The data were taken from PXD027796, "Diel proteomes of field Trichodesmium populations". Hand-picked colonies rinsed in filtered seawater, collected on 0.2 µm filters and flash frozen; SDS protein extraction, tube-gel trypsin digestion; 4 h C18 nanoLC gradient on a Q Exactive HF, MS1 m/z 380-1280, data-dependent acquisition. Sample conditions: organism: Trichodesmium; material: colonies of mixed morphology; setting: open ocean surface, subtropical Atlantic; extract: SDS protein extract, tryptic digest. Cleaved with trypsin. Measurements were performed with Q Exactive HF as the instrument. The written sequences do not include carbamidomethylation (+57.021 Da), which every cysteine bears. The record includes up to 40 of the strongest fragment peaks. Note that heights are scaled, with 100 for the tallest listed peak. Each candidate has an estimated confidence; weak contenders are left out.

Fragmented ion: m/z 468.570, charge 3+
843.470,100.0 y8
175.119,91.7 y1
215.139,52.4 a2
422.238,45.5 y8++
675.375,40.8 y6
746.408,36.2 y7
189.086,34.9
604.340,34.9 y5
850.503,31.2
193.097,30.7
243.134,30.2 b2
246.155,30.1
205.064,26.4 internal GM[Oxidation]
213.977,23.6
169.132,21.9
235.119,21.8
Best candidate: LEGM[Oxidation]NPAASVKDR [0.99]
PTMs: oxidation on M4; Chemical formula: C57H98N18O21S; Theoretical neutral mass: 1402.6875 Da; Bond coverage: 6 of 12; Order not fixed by the main ion series: L1-E2, G3-N5, S9-D12